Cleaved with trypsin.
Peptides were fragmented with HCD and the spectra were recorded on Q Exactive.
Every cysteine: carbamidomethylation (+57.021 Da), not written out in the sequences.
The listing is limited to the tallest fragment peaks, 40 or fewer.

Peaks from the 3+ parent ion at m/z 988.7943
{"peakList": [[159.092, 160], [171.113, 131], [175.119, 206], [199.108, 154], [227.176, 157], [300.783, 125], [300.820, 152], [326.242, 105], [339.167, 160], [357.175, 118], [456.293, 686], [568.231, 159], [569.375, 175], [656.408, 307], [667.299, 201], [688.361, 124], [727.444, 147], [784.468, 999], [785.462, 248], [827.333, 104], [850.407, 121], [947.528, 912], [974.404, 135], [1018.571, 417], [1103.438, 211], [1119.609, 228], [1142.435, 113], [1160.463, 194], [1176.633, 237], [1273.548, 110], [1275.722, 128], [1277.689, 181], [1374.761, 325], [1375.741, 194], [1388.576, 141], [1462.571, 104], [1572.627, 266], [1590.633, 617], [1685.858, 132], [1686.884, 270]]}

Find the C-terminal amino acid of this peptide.
Arginine, i.e. R.

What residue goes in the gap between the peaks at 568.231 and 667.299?
gap=99.068; residue=valine (V); residue mass=99.068

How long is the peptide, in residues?
28 amino acid residues.

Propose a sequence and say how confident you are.
1. ETEAHVCFEGLDSDPTGTAYGASIPLAR | 0.99

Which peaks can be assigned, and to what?
784.468 = y8, 947.528 = y9, 456.293 = y4, 1590.633 = b14, 1018.571 = y10, 656.408 = y6, 1572.627 = b14-H2O, 1176.633 = y12, 1119.609 = y11, 1103.438 = b9, 175.119 = y1, 667.299 = b6, 1160.463 = b10, 1277.689 = y13, 569.375 = y5, 568.231 = b5, 199.108 = internal-PT, 727.444 = y7, 1388.576 = b12, 974.404 = b8, 171.113 = internal-GL, 357.175 = internal-PTGT, 1273.548 = b11, 827.333 = b7

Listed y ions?
y1, y4, y5, y6, y7, y8, y9, y10, y11, y12 and y13.

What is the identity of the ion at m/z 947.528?
You are looking at y9 at m/z 947.528, which corresponds to the last 9 residues (YGASIPLAR), charge 1+.

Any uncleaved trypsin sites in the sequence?
There are none.